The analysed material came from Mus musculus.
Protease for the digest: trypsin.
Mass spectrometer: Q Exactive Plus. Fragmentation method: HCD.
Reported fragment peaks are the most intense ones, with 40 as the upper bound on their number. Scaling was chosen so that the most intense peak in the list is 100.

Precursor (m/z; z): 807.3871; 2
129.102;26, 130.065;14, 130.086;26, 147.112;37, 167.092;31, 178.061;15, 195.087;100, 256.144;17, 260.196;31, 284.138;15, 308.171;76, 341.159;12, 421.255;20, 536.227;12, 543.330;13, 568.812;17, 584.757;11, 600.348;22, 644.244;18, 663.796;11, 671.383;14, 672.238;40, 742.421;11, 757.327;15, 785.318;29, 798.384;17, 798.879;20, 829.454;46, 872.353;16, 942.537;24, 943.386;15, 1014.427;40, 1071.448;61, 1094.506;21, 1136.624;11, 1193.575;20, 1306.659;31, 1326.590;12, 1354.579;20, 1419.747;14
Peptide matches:
* C(cam)TTDH(cam)ISAAGPWLK (prob. 0.90)
Chemical formula: C70H108N20O22S
Theoretical neutral mass: 1612.7668 Da
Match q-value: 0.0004
Protein's organism: Mus musculus
Measured neutral mass: 1612.760 Da
Fragment annotation: y1 (147.112), y2 (260.196), y4 (543.330), y5 (600.348), y6 (671.383), y7 (742.421), y8 (829.454), y9 (942.537), y10 (1136.624), y10^2 (568.812), b5 (672.238), b6 (785.318), b7 (872.353), b8 (943.386), b9 (1014.427), b10 (1071.448), b10^2 (536.227), b11^2 (584.757), b12 (1354.579), y1-H2O (129.102), y1-NH3 (130.086), a5 (644.244), a6 (757.327), a12 (1326.590), prec-H2O^2 (798.384), prec-NH3^2 (798.879), int(PW-CO) (256.144), int(PW) (284.138), int(H(cam)I) (308.171), int(GPW) (341.159)